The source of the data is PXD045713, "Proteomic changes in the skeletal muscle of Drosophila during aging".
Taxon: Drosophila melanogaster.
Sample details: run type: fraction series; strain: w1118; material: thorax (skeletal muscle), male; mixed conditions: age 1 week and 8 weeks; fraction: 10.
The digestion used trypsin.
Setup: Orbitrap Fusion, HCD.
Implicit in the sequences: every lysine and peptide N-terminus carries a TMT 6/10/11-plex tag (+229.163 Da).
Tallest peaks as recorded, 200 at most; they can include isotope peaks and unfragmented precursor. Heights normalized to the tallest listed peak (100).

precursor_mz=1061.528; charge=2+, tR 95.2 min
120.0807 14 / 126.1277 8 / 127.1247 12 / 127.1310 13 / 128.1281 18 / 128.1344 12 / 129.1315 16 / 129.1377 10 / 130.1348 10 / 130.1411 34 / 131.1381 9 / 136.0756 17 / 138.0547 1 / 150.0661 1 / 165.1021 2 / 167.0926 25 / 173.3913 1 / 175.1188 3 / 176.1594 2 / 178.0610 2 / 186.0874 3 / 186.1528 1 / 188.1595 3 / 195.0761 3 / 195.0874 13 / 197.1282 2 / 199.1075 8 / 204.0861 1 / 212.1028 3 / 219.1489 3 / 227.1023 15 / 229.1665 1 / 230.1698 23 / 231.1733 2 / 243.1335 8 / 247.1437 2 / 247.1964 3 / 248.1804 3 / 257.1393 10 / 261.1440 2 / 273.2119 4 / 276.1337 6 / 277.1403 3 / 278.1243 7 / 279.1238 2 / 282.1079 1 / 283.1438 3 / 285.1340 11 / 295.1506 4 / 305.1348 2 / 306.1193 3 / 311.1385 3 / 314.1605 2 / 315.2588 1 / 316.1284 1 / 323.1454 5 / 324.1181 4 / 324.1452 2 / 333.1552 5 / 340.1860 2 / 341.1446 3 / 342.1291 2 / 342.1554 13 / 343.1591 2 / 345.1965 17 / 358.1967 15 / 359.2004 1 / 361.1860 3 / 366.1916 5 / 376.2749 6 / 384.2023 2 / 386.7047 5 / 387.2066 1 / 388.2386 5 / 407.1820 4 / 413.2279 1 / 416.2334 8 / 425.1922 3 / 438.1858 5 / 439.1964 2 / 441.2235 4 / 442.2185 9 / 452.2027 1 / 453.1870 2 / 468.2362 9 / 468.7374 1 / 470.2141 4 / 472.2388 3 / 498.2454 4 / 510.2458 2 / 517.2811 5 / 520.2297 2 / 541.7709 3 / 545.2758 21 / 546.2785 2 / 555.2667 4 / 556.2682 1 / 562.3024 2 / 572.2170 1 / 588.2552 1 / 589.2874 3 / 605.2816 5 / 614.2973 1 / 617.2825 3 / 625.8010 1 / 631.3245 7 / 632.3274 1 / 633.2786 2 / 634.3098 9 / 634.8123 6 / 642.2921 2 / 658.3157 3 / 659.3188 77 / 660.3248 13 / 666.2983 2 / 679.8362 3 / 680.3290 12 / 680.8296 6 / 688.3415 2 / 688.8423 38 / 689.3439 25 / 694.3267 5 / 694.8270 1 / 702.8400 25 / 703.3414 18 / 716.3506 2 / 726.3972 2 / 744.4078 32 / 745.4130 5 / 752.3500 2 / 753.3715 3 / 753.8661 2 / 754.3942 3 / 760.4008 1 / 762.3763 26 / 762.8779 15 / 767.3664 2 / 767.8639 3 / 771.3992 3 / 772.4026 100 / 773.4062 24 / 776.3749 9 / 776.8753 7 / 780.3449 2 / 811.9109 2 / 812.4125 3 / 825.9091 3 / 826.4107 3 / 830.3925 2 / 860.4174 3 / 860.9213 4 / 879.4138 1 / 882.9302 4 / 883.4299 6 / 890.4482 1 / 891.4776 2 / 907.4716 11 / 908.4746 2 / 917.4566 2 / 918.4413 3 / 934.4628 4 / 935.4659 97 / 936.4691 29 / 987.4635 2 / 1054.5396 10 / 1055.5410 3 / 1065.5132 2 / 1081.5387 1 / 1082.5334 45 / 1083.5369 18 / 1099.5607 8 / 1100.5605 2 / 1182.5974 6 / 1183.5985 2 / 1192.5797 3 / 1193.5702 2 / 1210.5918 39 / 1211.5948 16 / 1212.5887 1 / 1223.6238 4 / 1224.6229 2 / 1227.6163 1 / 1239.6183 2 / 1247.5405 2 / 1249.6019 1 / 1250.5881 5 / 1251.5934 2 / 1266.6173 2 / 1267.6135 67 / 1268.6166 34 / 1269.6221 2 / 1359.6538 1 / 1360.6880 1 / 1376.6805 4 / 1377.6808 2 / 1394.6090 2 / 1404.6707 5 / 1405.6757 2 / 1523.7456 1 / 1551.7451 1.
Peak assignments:
120.0807,imm. F
126.1277,tag reporter
127.1247,tag reporter
127.1310,tag reporter
128.1281,tag reporter
128.1344,tag reporter
129.1315,tag reporter
129.1377,tag reporter
130.1348,tag reporter
130.1411,tag reporter
131.1381,tag reporter
136.0756,imm. Y
167.0926,int(GH-CO)
186.0874,int(QG)
195.0874,int(GH)
199.1075,int(PE-CO)
212.1028,int(NP)
219.1489,int(FV-CO)
227.1023,int(PE)
230.1698,intact tag
231.1733,intact tag iso1
243.1335,y2-H2O
247.1437,int(FV)
257.1393,int(HF-CO)
261.1440,y2
276.1337,int(FQ)
283.1438,int(YF-CO)
285.1340,int(HF)
311.1385,int(YF)
323.1454,int(QGH)
324.1452,int(QGH) iso1
333.1552,int(FQG)
340.1860,y3-H2O
341.1446,int(NPE)
342.1554,int(GHF)
343.1591,int(GHF) iso1
345.1965,b1
358.1967,y3
359.2004,y3 iso1
361.1860,int(FVN)
384.2023,int(HFV)
388.2386,a2
416.2334,b2
439.1964,int(YFQ)
441.2235,int(GHFV)
470.2141,int(FQGH)
472.2388,y4
498.2454,int(HFVN)
517.2811,a3
545.2758,b3
546.2785,b3 iso1
631.3245,a4
632.3274,a4 iso1
642.2921,b4-NH3
659.3188,b4
660.3248,b4 iso1
694.3267,b10-NH3++
694.8270,b10-NH3++ iso1
702.8400,b10++
703.3414,b10++ iso1
744.4078,a5
745.4130,a5 iso1
754.3942,b5-H2O
767.3664,b11-H2O++
767.8639,b11-NH3++
772.4026,b5
773.4062,b5 iso1
776.3749,b11++
776.8753,b11++ iso1
825.9091,b12++
826.4107,b12++ iso1
882.9302,b13++
883.4299,b13++ iso1
907.4716,a6
908.4746,a6 iso1
917.4566,b6-H2O
918.4413,b6-NH3
935.4659,b6
936.4691,b6 iso1
987.4635,b15-NH3++
1054.5396,a7
1055.5410,a7 iso1
1065.5132,b7-NH3
1082.5334,b7
1083.5369,b7 iso1
1182.5974,a8
1183.5985,a8 iso1
1192.5797,b8-H2O
1210.5918,b8
1211.5948,b8 iso1
1212.5887,b8 iso2
1239.6183,a9
1249.6019,b9-H2O
1250.5881,b9-NH3
1251.5934,b9-NH3 iso1
1267.6135,b9
1268.6166,b9 iso1
1269.6221,b9 iso2
1376.6805,a10
1377.6808,a10 iso1
1404.6707,b10
1405.6757,b10 iso1
1523.7456,a11
1551.7451,b11
Top candidate: DAENIYFQGHFVNPEL
Probability correct: 0.99
Theoretical neutral mass: 2121.0370 Da; Source protein: Serpin 38F, isoform A (Spn38F, Q9VII7); Residues: 357-372; Organism: Drosophila melanogaster; Neutral mass: 2121.041 Da